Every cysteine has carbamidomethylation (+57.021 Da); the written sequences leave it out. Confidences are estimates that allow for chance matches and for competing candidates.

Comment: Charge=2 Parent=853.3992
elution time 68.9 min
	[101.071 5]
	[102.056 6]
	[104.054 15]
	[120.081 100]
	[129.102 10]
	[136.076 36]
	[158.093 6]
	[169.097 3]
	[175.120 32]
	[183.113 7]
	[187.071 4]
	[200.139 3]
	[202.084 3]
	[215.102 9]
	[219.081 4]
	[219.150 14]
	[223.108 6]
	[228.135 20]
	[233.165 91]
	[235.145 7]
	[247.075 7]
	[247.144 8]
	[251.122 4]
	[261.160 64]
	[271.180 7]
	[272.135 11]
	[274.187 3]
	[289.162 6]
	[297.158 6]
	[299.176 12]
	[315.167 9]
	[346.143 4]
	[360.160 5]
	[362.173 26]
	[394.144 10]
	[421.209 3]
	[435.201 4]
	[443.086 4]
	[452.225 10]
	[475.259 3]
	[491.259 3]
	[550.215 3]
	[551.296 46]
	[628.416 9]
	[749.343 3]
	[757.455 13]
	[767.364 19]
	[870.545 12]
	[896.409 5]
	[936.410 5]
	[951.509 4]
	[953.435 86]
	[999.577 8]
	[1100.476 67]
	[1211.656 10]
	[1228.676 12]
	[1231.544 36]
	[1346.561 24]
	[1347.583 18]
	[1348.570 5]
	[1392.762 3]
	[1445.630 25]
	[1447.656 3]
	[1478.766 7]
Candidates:
#1 LFVDMFGETDVYNR | 0.99
Molecular formula: C77H112N18O24S
Explained intensity: 71%
Cleavages seen: 10 of 13
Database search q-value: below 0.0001
Neutral mass: 1704.784 Da
Peak labels:
| m/z | ion |
|---|---|
| 102.06 | E immonium |
| 104.05 | M immonium |
| 120.08 | F immonium |
| 136.08 | Y immonium |
| 158.09 | y1-NH3 |
| 175.12 | y1 |
| 187.07 | internal GE |
| 215.10 | internal VD |
| 219.08 | internal DM-CO |
| 219.15 | internal FV-CO |
| 233.17 | a2 |
| 247.08 | internal DM |
| 247.14 | internal FV |
| 261.16 | b2 |
| 272.14 | y2-NH3 |
| 289.16 | y2 |
| 346.14 | internal VDM |
| 362.17 | internal FVD |
| 394.14 | internal DMF |
| 435.20 | y3-NH3 |
| 452.23 | y3 |
| 475.26 | b4 |
| 551.30 | y4 |
| 749.34 | y6-H2O |
| 767.36 | y6 |
| 896.41 | y7 |
| 936.41 | y8-NH3 |
| 953.44 | y8 |
| 1231.54 | y10 |
| 1346.56 | y11 |
| 1445.63 | y12 |
Probably mixed in: LNSYQTEIEQLLVR, 2+, precursor 853.46. Ions: b2 228.14, y2 274.19, b3 315.17, y5 628.42, y6 757.46, y7 870.55

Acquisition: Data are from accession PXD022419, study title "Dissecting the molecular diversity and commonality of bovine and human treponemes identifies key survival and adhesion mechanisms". The sample: material: cell pellet. Enzyme: trypsin. Analysis was carried out on Q Exactive.